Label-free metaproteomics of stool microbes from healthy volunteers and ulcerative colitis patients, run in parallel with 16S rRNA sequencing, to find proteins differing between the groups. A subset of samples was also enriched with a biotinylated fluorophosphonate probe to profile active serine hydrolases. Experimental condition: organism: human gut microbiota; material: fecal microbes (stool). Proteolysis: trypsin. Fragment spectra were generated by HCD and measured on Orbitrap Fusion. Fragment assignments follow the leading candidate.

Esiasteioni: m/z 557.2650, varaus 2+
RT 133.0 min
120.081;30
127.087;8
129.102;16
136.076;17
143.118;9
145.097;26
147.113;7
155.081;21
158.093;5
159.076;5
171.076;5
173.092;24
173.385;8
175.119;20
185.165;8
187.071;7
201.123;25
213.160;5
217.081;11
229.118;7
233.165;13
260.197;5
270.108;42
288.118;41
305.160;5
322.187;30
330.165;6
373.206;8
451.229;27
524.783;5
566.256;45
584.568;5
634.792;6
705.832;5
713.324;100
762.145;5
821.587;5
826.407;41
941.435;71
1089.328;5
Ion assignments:
- y1 +R, 175.119
- y2 +F, 322.187
- y3 +E, 451.229
- y4 +D, 566.256
- y5 +F, 713.324
- y6 +L, 826.407
- y7 +D, 941.435
- b2 +AT, 173.092
- b3 +D, 288.118
- y1-NH3, 158.093
- y2-NH3, 305.160
- b2-H2O, 155.081
- b3-H2O, 270.108
- a2, 145.097
- internal DL-CO, 201.123
- internal TD, 217.081
- internal DL, 229.118
- internal TDL, 330.165
- Imm-F, 120.081
Candidates, best first:
1. ATDLFDEFR - confident
Modifications: none; Chemical formula: C50H72N12O17; Mass error: +1.4 ppm; Intensity explained: 79%; Bonds covered: 7 of 8; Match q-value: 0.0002; Order taken from the database: A1-T2